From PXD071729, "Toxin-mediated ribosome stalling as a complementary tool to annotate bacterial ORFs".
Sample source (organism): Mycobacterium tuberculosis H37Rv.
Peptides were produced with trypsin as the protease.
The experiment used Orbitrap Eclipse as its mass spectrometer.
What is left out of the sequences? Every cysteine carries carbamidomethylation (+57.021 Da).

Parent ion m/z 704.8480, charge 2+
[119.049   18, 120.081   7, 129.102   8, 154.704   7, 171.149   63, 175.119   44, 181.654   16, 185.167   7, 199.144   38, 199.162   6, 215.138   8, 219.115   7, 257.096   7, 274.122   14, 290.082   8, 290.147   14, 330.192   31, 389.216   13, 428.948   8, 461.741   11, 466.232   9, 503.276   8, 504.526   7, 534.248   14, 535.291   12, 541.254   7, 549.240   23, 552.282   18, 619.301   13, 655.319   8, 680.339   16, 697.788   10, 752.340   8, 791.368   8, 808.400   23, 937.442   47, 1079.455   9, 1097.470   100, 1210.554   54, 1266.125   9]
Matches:
* VVICEQQYVDR, near certain, 99%
Modifications: only the fixed ones
Molecular formula: C60H97N17O20S
Calculated monoisotopic mass: 1407.6816 Da
Backbone bonds with an ion: 10 of 10
Source protein: Uncharacterized protein Rv1549 (Rv1549, P9WLU5)
Protein positions: 142-152
Measured neutral mass: 1407.681 Da
Peak assignments:
[119.049   18 [?], 120.081   7 [?], 129.102   8 [?], 154.704   7 [?], 171.149   63 [a2], 175.119   44 [y1], 181.654   16 [?], 185.167   7 [?], 199.144   38 [b2], 199.162   6 [?], 215.138   8 [?], 219.115   7 [?], 257.096   7 [?], 274.122   14 [int. IC], 290.082   8 [int. CE], 290.147   14 [y2], 330.192   31 [?], 389.216   13 [y3], 428.948   8 [?], 461.741   11 [?], 466.232   9 [?], 503.276   8 [?], 504.526   7 [?], 534.248   14 [?], 535.291   12 [?], 541.254   7 [?], 549.240   23 [y8++], 552.282   18 [y4], 619.301   13 [?], 655.319   8 [y10++], 680.339   16 [y5], 697.788   10 [?], 752.340   8 [?], 791.368   8 [y6-NH3], 808.400   23 [y6], 937.442   47 [y7], 1079.455   9 [y8-H2O], 1097.470   100 [y8], 1210.554   54 [y9], 1266.125   9 [?]]